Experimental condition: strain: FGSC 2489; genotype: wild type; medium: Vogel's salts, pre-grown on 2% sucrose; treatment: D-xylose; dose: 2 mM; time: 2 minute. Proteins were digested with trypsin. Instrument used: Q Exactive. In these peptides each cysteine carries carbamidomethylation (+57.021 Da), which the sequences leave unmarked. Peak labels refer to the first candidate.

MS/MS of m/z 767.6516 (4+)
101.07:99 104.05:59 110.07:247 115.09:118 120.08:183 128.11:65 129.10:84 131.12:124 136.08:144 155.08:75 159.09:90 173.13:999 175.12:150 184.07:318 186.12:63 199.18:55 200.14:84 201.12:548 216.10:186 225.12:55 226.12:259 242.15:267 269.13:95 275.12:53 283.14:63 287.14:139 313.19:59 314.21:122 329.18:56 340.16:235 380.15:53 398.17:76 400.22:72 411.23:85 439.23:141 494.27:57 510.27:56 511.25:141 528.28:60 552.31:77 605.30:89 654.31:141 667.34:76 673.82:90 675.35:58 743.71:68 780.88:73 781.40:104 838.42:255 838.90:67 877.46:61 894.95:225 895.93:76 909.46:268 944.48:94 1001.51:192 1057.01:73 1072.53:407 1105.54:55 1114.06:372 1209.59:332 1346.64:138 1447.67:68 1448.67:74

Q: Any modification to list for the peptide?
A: No reportable modification.

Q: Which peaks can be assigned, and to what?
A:
| m/z | ion |
|---|---|
| 175.12 | y1 +R |
| 494.27 | y4 +ATF |
| 654.31 | y5 +C |
| 838.42 | y7 +AL |
| 909.46 | y8 +A |
| 1072.53 | y9 +Y |
| 1209.59 | y10 +H |
| 605.30 | y10++ |
| 1346.64 | y11 +H |
| 673.82 | y11++ |
| 1447.67 | y12 +T |
| 780.88 | y13++ +L |
| 894.95 | y15++ +LD |
| 944.48 | y16++ +V |
| 1001.51 | y17++ +N |
| 1114.06 | y19++ +PQ |
| 201.12 | b2 +SI |
| 314.21 | b3 +I |
| 1057.01 | y18-NH3++ |
| 1105.54 | y19-NH3++ |
| 173.13 | a2 |
| 216.10 | int TN |
| 226.12 | int PQ |
| 242.15 | int IQ |
| 269.13 | int ATN-H2O |
| 275.12 | int HH |
| 287.14 | int ATN |
| 313.19 | int IQA |
| 329.18 | int TNL |
| 340.16 | int PQN |
| 400.22 | int ATNL |
| 439.23 | int PQNV |
| 552.31 | int PQNVL |
| 667.34 | int PQNVLD |
| 101.07 | immonium Q |
| 110.07 | immonium H |
| 120.08 | immonium F |
| 136.08 | immonium Y |
| 1448.67 | y12 13C |

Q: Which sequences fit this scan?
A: SIIQATNLPQNVLDLTHHYAALCATFR
Probability correct: 99%

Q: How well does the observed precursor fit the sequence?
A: Calc. m/z 767.6500, error +2.1 ppm.